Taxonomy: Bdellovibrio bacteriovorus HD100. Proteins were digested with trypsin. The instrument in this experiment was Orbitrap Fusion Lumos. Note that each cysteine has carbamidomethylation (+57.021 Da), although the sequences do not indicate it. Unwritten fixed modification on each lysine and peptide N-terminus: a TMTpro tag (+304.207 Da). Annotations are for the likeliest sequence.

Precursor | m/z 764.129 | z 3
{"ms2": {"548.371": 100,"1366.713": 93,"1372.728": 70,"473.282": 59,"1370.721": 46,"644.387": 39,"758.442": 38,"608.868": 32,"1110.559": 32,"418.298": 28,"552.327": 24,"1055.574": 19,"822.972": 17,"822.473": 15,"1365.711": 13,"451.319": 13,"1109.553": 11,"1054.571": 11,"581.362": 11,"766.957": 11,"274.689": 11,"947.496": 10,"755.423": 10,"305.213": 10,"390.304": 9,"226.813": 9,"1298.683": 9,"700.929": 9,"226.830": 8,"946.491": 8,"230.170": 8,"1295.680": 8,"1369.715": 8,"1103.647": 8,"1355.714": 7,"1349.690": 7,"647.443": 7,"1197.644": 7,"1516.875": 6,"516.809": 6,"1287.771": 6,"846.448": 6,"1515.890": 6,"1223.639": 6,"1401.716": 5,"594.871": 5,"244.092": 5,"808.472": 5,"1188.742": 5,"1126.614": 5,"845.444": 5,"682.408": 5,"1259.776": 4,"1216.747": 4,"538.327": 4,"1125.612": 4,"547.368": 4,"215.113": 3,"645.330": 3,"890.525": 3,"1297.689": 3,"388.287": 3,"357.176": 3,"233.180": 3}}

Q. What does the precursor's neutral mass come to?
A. The m/z less the proton mass (1.00728), all multiplied by 3, is 2289.365 Da.

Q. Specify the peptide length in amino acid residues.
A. Residues: 16.

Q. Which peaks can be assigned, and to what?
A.
y(1) +K: 451.319
y(2) +P: 548.371
y(2)²⁺: 274.689
y(3) +V: 647.443
y(5) +DQ: 890.525
b(7)²⁺: 516.809
b(8) +A: 1103.647
b(8)²⁺: 552.327
b(9)²⁺ +L: 608.868
b(10) +A: 1287.771
b(10)²⁺: 644.387
b(11)²⁺ +L: 700.929
b(12) +D: 1515.890
b(12)²⁺: 758.442
b(13)²⁺ +Q: 822.473
a(10): 1259.776
internal LDQ: 357.176
cleaved tag: 305.213
b(13)²⁺+i: 822.972

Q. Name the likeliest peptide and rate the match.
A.
- RIVSNTGALALDQVPK (confidence 98%)
Probably mixed in: LYTSLGDAAVGR, 2+, precursor 763.93. Ions: y(5) 473.282, b(2) 581.362, y(7) 645.330, b(3) 682.408, y(9) 845.444, y(10) 946.491, b(7) 1054.571, y(11) 1109.553, b(8) 1125.612